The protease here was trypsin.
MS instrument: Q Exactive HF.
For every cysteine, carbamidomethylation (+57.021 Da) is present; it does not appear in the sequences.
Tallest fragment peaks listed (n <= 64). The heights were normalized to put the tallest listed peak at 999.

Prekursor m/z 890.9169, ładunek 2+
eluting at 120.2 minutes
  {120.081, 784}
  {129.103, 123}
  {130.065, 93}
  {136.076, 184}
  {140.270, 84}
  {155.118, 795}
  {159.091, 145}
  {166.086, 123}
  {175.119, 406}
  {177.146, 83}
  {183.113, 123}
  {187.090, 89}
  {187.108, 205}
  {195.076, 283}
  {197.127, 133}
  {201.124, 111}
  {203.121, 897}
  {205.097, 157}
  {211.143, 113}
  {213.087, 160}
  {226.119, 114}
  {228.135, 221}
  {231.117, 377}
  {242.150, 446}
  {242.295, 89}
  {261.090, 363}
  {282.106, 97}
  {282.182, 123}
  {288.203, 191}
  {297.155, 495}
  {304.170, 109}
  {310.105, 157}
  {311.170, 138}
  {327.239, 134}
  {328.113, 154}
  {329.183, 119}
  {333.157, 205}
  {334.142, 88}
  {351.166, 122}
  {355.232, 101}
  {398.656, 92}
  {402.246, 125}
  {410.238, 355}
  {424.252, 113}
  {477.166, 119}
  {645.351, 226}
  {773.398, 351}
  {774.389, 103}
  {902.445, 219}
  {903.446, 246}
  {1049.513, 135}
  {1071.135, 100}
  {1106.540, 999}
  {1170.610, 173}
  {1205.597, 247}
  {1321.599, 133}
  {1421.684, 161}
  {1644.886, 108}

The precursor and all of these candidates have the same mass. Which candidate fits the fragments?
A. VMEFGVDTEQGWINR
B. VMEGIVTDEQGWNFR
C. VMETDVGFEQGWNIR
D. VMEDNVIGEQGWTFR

Option: C; peptide: VMETDVGFEQGWNIR.

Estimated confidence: 0.99
Annotation: 1106.54: y9; 203.12: a2; 120.08: imm F; 175.12: y1; 231.12: b2; 261.09: int. ME; 773.40: y6; 1205.60: y10; 903.45: y7+i; 645.35: y5; 228.14: int. NI; 902.45: y7; 288.20: y2; 1421.68: y12; 205.10: int. GF; 159.09: imm W; 1049.51: y8; 402.25: y3; 477.17: int. METD; 334.14: int. GFE